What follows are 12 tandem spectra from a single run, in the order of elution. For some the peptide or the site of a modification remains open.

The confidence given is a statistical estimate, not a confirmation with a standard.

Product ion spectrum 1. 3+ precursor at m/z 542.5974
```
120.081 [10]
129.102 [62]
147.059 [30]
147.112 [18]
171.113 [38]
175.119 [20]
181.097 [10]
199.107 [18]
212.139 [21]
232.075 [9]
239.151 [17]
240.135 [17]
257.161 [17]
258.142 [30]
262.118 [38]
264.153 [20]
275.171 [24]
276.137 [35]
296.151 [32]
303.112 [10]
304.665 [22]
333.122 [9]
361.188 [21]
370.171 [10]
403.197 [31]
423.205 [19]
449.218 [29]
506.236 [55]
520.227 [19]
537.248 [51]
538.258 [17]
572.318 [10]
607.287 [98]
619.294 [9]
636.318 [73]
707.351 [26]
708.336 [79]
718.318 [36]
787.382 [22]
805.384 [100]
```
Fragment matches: 147.11 = y1 | 275.17 = y2 | 449.22 = y3 | 506.24 = y4 | 607.29 = y5 | 708.34 = y6 | 805.38 = y7 | 403.20 = y7^2 | 276.14 = b2 | 423.21 = b3 | 537.25 = b4 | 636.32 = b5 | 707.35 = b6 | 129.10 = y1-H2O | 257.16 = y2-H2O | 258.14 = y2-NH3 | 787.38 = y7-H2O | 212.14 = b2-CH4SO | 520.23 = b4-NH3 | 572.32 = b5-CH4SO | 619.29 = b5-NH3 | 171.11 = internal VA | 181.10 = internal PT-H2O | 199.11 = internal PT | 232.08 = internal GC[Propionamide] | 262.12 = internal FN | 303.11 = internal C[Propionamide]Q | 333.12 = internal TGC[Propionamide] | 361.19 = internal FNV | 120.08 = immonium F
Top hit: M[Oxidation]KFNVANPTTGC[Propionamide]QK
ID confidence: high
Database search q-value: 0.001 | Order not shown by the fragments: M1-K2

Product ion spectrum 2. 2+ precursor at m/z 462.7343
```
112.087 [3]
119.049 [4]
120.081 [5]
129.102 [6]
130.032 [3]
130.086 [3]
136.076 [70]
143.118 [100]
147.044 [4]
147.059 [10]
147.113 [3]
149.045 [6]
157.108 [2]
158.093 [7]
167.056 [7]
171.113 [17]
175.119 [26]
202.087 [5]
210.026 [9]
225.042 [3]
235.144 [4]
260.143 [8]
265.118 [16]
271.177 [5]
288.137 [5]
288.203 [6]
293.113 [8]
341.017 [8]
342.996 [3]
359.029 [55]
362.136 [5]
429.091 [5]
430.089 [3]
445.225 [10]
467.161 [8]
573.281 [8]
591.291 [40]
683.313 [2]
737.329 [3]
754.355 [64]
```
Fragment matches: 175.12 = y1 | 288.20 = y2 | 591.29 = y4 | 754.36 = y5 | 171.11 = b2 | 157.11 = y1-H2O | 158.09 = y1-NH3 | 271.18 = y2-NH3 | 573.28 = y4-H2O | 737.33 = y5-NH3 | 143.12 = a2 | 467.16 = internal YE[Methyl]C[Carbamidomethyl] | 112.09 = immonium R-NH3 | 136.08 = immonium Y
Top hit: AVYE[Methyl]C[Carbamidomethyl]LR
ID confidence: high
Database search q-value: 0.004 | Order not shown by the fragments: A1-V2, E4-C5

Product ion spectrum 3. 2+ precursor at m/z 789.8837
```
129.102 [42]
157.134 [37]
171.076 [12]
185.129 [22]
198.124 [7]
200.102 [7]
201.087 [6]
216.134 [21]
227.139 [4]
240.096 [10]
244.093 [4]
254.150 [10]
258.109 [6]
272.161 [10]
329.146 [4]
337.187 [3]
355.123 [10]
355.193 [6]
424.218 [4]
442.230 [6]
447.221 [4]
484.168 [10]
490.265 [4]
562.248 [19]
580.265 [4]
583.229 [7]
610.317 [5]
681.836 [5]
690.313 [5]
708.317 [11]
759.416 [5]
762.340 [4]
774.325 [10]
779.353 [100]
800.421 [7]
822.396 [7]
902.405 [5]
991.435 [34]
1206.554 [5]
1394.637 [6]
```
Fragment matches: 355.12 = y3 | 484.17 = y4 | 583.23 = y5 | 779.35 = y7 | 991.44 = y9 | 1206.55 = y11 | 1394.64 = y13 | 185.13 = b2 | 272.16 = b3 | 800.42 = b8 | 200.10 = y2-H2O | 201.09 = y2-NH3 | 762.34 = y7-NH3 | 254.15 = b3-H2O | 355.19 = b4-H2O | 442.23 = b5-H2O | 490.27 = b10-NH3^2 | 157.13 = a2 | 198.12 = internal SK-H2O | 216.13 = internal SK | 562.25 = internal PVVED[Cation:Na]
Top hit: ALSTSKPDPVVEDQA with a sodium ion in place of a proton (+21.982 Da); the site is not settled
ID confidence: high

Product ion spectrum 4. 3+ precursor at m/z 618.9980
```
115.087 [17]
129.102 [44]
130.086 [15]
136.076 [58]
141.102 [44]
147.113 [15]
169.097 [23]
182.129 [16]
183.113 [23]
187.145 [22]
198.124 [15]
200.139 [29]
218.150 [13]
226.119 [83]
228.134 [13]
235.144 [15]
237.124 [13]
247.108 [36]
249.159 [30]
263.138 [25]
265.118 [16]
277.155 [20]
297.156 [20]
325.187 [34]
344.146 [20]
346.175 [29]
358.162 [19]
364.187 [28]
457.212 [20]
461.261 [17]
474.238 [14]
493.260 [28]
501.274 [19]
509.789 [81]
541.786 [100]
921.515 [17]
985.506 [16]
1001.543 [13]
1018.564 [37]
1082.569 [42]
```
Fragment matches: 147.11 = y1 | 218.15 = y2 | 985.51 = y8 | 493.26 = y8^2 | 1082.57 = y9 | 541.79 = y9^2 | 169.10 = b2 | 297.16 = b3 | 129.10 = y1-H2O | 130.09 = y1-NH3 | 200.14 = y2-H2O | 141.10 = a2 | 325.19 = internal PQV | 346.18 = internal VYT-H2O | 364.19 = internal VYT | 136.08 = immonium Y
Top hit: APQVYTIPPPKE[Carbamidomethyl]QMAK
ID confidence: very low
Other candidates: APQVYTIPPPK[Carbamidomethyl]EQMAK - very low; APQVYTIPPPKEQM[Carbamidomethyl]AK - very low
Too few site-determining ions to place the modification firmly.

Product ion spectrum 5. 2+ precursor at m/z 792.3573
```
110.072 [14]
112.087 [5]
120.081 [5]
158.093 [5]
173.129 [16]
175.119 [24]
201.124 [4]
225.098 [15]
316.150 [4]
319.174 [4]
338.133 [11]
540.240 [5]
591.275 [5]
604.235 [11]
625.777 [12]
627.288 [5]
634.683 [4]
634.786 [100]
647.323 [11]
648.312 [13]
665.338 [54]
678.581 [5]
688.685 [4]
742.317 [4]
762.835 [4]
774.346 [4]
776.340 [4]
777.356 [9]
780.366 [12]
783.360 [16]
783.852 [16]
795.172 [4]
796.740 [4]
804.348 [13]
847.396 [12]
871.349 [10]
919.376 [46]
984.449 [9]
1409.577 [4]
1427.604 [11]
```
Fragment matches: nothing assigned
Top hit: no reliable match

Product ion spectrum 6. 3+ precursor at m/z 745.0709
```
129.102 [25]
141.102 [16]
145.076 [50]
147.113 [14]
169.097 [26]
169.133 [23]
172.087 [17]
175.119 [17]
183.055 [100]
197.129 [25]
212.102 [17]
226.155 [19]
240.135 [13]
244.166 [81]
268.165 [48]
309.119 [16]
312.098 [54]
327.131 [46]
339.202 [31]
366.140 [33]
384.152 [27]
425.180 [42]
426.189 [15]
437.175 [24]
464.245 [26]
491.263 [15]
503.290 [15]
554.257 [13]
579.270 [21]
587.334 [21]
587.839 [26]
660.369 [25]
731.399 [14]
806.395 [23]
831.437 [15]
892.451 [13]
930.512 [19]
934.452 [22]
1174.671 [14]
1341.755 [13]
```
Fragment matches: 147.11 = y1 | 244.17 = y2 | 503.29 = y11^2 | 587.33 = y13^2 | 1341.76 = y15 | 212.10 = b3 | 384.15 = b5 | 554.26 = b7 | 892.45 = b11 | 129.10 = y1-H2O | 226.16 = y2-H2O | 366.14 = b5-H2O | 240.14 = internal AAP | 268.17 = internal VAP | 327.13 = internal PGGD | 339.20 = internal APVA | 491.26 = internal PAPT[Dehydrated]AA | 587.84 = y13^2+i
Top hit: GPGGDVAPVAAPAPAATPAPT[Dehydrated]AAVPK
ID confidence: very low
Other candidates: GPGGDVAPVAAPAPAAT[Dehydrated]PAPTAAVPK - very low
Too few site-determining ions to place the modification firmly.

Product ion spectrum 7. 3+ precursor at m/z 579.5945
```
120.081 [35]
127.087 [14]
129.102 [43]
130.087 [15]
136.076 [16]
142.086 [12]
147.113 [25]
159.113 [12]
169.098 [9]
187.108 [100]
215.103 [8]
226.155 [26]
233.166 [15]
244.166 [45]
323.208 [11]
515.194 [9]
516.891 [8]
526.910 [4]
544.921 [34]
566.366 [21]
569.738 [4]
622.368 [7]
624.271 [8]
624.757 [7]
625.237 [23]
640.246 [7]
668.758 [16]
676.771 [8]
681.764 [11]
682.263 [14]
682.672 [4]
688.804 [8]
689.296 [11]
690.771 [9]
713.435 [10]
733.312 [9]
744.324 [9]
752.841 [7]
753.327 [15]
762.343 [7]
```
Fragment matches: 147.11 = y1 | 244.17 = y2 | 215.10 = b2 | 129.10 = y1-H2O | 130.09 = y1-NH3 | 226.16 = y2-H2O | 688.80 = y12-H2O^2 | 689.30 = y12-NH3^2 | 752.84 = y13-H2O^2 | 753.33 = y13-NH3^2 | 187.11 = a2 | 136.08 = immonium Y
Top hit: DVQEASVYEGYTLPK plus a calcium ion in place of two protons (+37.947 Da), site not determined
ID confidence: low

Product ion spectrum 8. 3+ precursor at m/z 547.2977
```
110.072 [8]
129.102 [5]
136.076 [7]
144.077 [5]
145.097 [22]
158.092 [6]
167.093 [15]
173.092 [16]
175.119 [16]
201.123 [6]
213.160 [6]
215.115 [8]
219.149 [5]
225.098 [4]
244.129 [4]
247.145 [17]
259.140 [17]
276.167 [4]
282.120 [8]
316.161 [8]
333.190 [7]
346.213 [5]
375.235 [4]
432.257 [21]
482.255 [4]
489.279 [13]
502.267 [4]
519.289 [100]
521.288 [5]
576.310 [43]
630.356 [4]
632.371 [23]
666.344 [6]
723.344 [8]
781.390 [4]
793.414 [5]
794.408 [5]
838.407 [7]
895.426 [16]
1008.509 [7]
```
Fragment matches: 175.12 = y1 | 276.17 = y2 | 375.24 = y3 | 432.26 = y4 | 519.29 = y5 | 632.37 = y6 | 173.09 = b2 | 781.39 = b7 | 895.43 = b8 | 1008.51 = b9 | 158.09 = y1-NH3 | 259.14 = y2-NH3 | 502.27 = y5-NH3 | 145.10 = a2 | 201.12 = internal LS | 244.13 = internal SGV | 282.12 = internal SH[Carbamidomethyl] | 110.07 = immonium H
Top hit: TALSH[Carbamidomethyl]VDNLISGVTR
ID confidence: low
Other candidates: TALSHVD[Carbamidomethyl]NLISGVTR - very low
Too few site-determining ions to place the modification firmly.

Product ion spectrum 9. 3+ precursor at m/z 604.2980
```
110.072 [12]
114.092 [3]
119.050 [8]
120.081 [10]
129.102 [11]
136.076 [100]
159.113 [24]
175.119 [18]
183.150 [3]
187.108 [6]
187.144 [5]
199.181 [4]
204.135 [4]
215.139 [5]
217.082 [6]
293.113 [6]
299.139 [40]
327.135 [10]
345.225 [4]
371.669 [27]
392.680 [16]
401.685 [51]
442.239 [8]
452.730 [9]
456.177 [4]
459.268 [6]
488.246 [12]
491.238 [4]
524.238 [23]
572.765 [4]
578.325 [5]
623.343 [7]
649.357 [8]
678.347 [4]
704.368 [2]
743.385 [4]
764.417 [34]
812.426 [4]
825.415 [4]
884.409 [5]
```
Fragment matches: 175.12 = y1 | 345.23 = y3 | 459.27 = y4 | 764.42 = y7 | 327.14 = b2 | 456.18 = b3 | 442.24 = y4-NH3 | 299.14 = a2 | 293.11 = internal YE | 491.24 = internal PAHNA | 110.07 = immonium H | 136.08 = immonium Y
Top hit: YYEIILVDPAHNAVR and a calcium ion in place of two protons (+37.947 Da), position not fixed by the fragments
ID confidence: low

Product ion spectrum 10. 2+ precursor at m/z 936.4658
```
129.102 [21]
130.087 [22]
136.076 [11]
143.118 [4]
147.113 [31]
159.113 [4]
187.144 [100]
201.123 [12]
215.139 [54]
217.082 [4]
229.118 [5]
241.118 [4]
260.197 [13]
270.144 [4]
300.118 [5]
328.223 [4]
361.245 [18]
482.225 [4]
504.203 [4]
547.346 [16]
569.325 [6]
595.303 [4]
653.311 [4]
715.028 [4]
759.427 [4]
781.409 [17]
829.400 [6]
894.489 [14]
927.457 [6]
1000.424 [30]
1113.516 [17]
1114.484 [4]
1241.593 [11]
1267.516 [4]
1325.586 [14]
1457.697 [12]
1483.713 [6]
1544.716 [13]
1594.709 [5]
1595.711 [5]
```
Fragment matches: 147.11 = y1 | 260.20 = y2 | 361.25 = y3 | 547.35 = y5 | 759.43 = y7 | 1241.59 = y11 | 1457.70 = y13 | 1544.72 = y14 | 829.40 = y15^2 | 215.14 = b2 | 328.22 = b3 | 1000.42 = b9 | 1113.52 = b10 | 1325.59 = b12 | 129.10 = y1-H2O | 130.09 = y1-NH3 | 1594.71 = b15-H2O | 187.14 = a2 | 927.46 = precursor-H2O^2 | 201.12 = internal LS | 217.08 = internal SE | 300.12 = internal PDS | 1595.71 = b15-H2O+i
Top hit: TILSSETMDIPDSVTIK with a sodium ion in place of a proton (+21.982 Da) (unlocalised)
ID confidence: high

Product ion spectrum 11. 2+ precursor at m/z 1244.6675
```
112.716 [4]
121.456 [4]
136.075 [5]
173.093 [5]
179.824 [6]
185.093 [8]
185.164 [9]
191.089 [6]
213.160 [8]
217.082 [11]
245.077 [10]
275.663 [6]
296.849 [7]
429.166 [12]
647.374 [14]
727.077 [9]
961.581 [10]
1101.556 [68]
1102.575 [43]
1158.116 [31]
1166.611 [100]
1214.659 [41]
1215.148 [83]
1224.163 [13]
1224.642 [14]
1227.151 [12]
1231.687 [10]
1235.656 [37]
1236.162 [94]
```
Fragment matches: 213.16 = b2 | 647.37 = b6 | 1101.56 = b10 | 1214.66 = b11 | 185.16 = a2 | 1235.66 = precursor-H2O^2 | 1236.16 = precursor-NH3^2 | 136.08 = immonium Y
Top hit: VIVAIENPQDIIVQSARPYGQR with a sodium ion in place of a proton (+21.982 Da); the site is not settled
ID confidence: low

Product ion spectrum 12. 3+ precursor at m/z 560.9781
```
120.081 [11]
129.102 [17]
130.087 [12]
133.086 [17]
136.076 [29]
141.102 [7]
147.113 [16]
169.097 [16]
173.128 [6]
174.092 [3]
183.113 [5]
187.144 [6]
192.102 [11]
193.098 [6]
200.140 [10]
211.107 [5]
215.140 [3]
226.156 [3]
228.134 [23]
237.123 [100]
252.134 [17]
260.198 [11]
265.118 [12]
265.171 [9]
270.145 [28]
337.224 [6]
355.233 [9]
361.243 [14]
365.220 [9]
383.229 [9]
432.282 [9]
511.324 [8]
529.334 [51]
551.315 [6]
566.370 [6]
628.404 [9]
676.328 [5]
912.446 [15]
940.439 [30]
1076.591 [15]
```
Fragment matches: 147.11 = y1 | 260.20 = y2 | 361.24 = y3 | 432.28 = y4 | 529.33 = y5 | 265.17 = y5^2 | 628.40 = y6 | 1076.59 = y10 | 265.12 = b2 | 940.44 = b8 | 129.10 = y1-H2O | 130.09 = y1-NH3 | 511.32 = y5-H2O | 237.12 = a2 | 912.45 = a8 | 141.10 = internal PA-CO | 169.10 = internal PA | 187.14 = internal TL-CO | 200.14 = internal LN-CO | 215.14 = internal TL | 228.13 = internal LN | 252.13 = internal PAT-H2O | 270.15 = internal PAT | 383.23 = internal PATL | 136.08 = immonium Y
Top hit: TYLNLPSEIVPATLK plus a sodium ion in place of a proton (+21.982 Da), site not determined
ID confidence: high
Protein: Small ribosomal subunit protein eS10y (RPS10B, Q9FFS8)

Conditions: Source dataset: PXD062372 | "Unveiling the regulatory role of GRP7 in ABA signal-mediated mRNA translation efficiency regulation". Sample organism: Arabidopsis thaliana. Sample conditions: material: seedlings, 3 days old; strain: Col-0; genotype: pACTIN2::FLAG-eL18y transgenic; extract: anti-FLAG immunoprecipitate; method: in-gel digest, nanoLC-MS/MS Q Exactive. The peptides come from proteins digested with trypsin. Fragmentation type: HCD.